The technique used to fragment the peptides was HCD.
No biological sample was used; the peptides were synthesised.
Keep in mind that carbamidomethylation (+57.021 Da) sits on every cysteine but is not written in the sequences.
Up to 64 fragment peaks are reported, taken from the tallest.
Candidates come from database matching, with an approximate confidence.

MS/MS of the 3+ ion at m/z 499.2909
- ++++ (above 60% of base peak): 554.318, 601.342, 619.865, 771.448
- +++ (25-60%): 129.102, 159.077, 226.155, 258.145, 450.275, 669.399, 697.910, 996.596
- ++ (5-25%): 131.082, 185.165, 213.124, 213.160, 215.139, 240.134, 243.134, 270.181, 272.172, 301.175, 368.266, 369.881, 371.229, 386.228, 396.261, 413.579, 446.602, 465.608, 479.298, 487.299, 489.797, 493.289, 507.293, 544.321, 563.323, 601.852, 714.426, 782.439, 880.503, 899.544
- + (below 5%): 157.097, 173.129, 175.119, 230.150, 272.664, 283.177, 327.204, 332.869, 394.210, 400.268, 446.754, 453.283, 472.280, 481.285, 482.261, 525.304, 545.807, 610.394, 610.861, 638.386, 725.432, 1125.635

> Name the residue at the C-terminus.
It is arginine (R).

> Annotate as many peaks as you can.
y1 +R (175.12) | y2 +P (272.17) | y3 +K (400.27) | y4 +S (487.30) | y5 +G (544.32) | y5^2 (272.66) | y6 +G (601.34) | y6^2 (301.18) | y7 +I (714.43) | y8 +G (771.45) | y8^2 (386.23) | y9 +K (899.54) | y9^2 (450.28) | y10 +P (996.60) | y11 +E (1125.64) | y11^2 (563.32) | y12^2 +L (619.87) | y12^3 (413.58) | y13^2 +V (669.40) | y13^3 (446.60) | y14^2 +G (697.91) | y14^3 (465.61) | b2 +TG (159.08) | b3 +V (258.15) | b4 +L (371.23) | b8 (782.44) | y10-H2O^2 (489.80) | y11-H2O^2 (554.32) | y12-H2O^2 (610.86) | b3-H2O (240.13) | b5-H2O (482.26) | a2 (131.08) | a3 (230.15) | parent-H2O^3 (493.29) | GV-CO internal (129.10) | GV internal (157.10) | VL-CO internal (185.17) | VL internal (213.16) | LE-CO internal (215.14) | PK internal (226.16) | LE internal (243.13) | GVL internal (270.18) | PKG internal (283.18) | PKGI internal (396.26) | PKGIG internal (453.28)

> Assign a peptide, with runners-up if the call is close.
{"TGVLEPKGIGGSKPR": "very strong"}